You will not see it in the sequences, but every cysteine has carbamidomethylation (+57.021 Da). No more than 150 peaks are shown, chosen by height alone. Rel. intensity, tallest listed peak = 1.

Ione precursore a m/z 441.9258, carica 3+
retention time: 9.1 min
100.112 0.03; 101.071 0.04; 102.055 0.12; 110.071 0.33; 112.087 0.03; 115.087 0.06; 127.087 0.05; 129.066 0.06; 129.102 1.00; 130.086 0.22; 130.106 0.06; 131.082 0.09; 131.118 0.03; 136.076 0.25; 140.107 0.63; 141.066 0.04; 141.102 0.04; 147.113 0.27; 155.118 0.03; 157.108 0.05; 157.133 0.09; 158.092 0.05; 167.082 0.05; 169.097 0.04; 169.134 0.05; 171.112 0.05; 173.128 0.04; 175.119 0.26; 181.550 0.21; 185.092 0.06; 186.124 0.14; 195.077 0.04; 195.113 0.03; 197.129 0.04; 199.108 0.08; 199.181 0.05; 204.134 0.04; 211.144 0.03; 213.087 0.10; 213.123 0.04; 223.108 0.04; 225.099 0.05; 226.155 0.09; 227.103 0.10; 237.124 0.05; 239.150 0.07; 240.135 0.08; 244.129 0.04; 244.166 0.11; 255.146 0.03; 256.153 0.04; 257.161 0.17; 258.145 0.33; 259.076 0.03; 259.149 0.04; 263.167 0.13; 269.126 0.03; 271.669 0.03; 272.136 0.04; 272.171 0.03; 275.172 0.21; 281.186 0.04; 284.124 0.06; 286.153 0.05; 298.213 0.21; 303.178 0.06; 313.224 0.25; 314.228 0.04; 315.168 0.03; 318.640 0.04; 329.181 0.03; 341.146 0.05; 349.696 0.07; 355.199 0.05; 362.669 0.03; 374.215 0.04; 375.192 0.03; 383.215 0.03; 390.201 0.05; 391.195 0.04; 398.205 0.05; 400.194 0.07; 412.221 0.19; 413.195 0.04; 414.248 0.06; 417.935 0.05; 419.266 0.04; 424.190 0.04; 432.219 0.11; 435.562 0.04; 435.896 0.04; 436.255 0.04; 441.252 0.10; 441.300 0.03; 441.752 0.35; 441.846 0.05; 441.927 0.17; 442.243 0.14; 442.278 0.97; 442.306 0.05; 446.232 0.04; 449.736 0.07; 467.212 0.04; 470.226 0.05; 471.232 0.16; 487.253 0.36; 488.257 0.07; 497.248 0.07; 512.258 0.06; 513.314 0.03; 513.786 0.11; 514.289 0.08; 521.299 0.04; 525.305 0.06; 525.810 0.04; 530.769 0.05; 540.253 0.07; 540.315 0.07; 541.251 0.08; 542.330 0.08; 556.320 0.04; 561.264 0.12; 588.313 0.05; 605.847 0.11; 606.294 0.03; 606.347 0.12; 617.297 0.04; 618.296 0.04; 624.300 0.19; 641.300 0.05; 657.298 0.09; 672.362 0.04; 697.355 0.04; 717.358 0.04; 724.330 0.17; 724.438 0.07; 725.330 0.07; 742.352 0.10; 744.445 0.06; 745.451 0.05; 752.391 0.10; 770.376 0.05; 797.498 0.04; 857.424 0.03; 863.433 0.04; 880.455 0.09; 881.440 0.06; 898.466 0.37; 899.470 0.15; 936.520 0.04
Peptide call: IK(prop)KPEGKPDQK, very likely, 90%
Precursor error: -0.2 ppm
Backbone bonds with an ion: 8 of 10
Protein match: Matrin-3 (MATR3, P43243)
Measured neutral mass: 1322.756 Da
Assigned peaks: 101.071 imm(Q); 102.055 imm(E); 129.102 y1-H2O; 130.086 y1-NH3; 130.106 y1-H2O iso1; 147.113 y1; 244.129 y4^2; 257.161 y2-H2O; 258.145 y2-NH3; 259.149 y2-NH3 iso1; 275.172 y2; 281.186 b2-NH3; 284.124 int. PEG; 298.213 b2; 315.168 int. EGK; 341.146 int. PDQ; 355.199 int. KPE; 390.201 y3; 398.205 int. GKPD; 412.221 int. KPEG; 419.266 b7^2; 436.255 prec-NH3^3; 441.927 prec^3; 449.736 y8^2; 470.226 y4-NH3; 487.253 y4; 488.257 y4 iso1; 513.786 y9^2; 514.289 y9^2 iso1; 525.305 b9^2; 525.810 b9^2 iso1; 605.847 y10^2; 606.347 y10^2 iso1; 624.300 int. PEGKPD; 672.362 y6; 880.455 y8-H2O; 881.440 y8-NH3; 898.466 y8; 899.470 y8 iso1

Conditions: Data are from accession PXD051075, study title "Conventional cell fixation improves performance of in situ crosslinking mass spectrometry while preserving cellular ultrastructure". Species in the dataset: Escherichia coli and Homo sapiens. The sample: strain: A549; material: cells; treatment: no fixation; dose: 1 mM labeling reagent; time: 30 min labeling; medium: Ham's F-12K with 10% FBS. Peptides were generated by digestion with trypsin. Spectra were acquired by HCD fragmentation; the instrument was Orbitrap Eclipse.